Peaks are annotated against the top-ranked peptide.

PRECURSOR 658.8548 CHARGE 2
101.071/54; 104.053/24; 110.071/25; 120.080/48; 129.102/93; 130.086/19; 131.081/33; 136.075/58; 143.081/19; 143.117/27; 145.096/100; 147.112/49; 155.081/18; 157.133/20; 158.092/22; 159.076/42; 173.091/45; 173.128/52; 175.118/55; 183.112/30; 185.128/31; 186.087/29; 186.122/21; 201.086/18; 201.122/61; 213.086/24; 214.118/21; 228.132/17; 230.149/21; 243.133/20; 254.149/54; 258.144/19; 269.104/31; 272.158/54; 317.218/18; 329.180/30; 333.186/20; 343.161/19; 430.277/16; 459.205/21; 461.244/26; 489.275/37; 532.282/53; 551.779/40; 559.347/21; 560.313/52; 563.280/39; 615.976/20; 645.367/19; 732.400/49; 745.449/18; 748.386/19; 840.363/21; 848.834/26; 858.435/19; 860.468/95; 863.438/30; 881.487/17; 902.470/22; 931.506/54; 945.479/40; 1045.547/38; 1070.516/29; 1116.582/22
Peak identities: 147.11 y1 | 317.22 y3 | 559.35 y5 | 745.45 y7 | 860.47 y8 | 931.51 y9 | 1045.55 y10 | 1116.58 y11 | 201.12 b2 | 272.16 b3 | 129.10 y1-H2O | 130.09 y1-NH3 | 183.11 b2-H2O | 254.15 b3-H2O | 173.13 a2
Rank 1: LSANAN[+0.9840]SVLEAVK
Probability: 0.99
Close rivals: nothing close
Elemental formula: C56H97N15O21
Mass error: -2.5 ppm
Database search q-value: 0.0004
Residues whose order the peaks leave open: L1-S2, S7-V8, L9-E10, A11-V12

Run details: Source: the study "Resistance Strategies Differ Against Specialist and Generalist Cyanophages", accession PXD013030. Experimental condition: organism: Synechococcus; treatment: cyanophage infection. Peptides were produced with trypsin as the protease. MS instrument: Q Exactive | fragmentation: HCD.